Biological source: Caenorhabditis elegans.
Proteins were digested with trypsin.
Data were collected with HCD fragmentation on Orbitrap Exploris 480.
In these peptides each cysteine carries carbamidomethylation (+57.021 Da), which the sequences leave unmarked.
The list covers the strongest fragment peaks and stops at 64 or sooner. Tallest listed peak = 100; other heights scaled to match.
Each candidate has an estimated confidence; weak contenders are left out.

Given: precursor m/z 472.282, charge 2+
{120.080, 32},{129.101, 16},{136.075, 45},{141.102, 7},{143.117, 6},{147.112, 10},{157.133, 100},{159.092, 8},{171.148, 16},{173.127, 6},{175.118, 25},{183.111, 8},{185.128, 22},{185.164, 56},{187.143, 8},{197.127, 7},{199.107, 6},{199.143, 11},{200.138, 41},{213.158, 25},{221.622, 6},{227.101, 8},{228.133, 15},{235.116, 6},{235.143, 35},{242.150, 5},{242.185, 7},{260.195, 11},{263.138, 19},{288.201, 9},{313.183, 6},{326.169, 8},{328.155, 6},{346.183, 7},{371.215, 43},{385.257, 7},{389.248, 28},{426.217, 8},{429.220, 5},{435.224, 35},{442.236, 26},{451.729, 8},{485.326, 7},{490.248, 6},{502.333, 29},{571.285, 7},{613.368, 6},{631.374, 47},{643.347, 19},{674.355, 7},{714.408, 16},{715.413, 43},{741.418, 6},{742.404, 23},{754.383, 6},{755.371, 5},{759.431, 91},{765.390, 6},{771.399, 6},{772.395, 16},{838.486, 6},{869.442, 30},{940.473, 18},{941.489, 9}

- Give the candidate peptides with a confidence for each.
  AIQEITIR [0.99]

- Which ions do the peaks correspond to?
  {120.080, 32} ?,{129.101, 16} ?,{136.075, 45} ?,{141.102, 7} ?,{143.117, 6} ?,{147.112, 10} ?,{157.133, 100} a2+,{159.092, 8} ?,{171.148, 16} ?,{173.127, 6} ?,{175.118, 25} y1+,{183.111, 8} ?,{185.128, 22} b2+,{185.164, 56} ?,{187.143, 8} ?,{197.127, 7} ?,{199.107, 6} ?,{199.143, 11} ?,{200.138, 41} ?,{213.158, 25} ?,{221.622, 6} ?,{227.101, 8} ?,{228.133, 15} ?,{235.116, 6} ?,{235.143, 35} ?,{242.150, 5} ?,{242.185, 7} ?,{260.195, 11} ?,{263.138, 19} ?,{288.201, 9} y2+,{313.183, 6} b3+,{326.169, 8} ?,{328.155, 6} ?,{346.183, 7} ?,{371.215, 43} y6-H2O++,{385.257, 7} ?,{389.248, 28} y3+,{426.217, 8} ?,{429.220, 5} ?,{435.224, 35} ?,{442.236, 26} ?,{451.729, 8} ?,{485.326, 7} ?,{490.248, 6} ?,{502.333, 29} y4+,{571.285, 7} ?,{613.368, 6} y5-H2O+,{631.374, 47} y5+,{643.347, 19} ?,{674.355, 7} ?,{714.408, 16} ?,{715.413, 43} ?,{741.418, 6} y6-H2O+,{742.404, 23} y6-NH3+,{754.383, 6} ?,{755.371, 5} ?,{759.431, 91} y6+,{765.390, 6} ?,{771.399, 6} ?,{772.395, 16} ?,{838.486, 6} ?,{869.442, 30} ?,{940.473, 18} ?,{941.489, 9} ?

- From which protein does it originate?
  Origin recognition complex subunit 5 C-terminal domain-containing protein (orc-5, Q23249), residues 130 to 137.

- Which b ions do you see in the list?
  b2 and b3.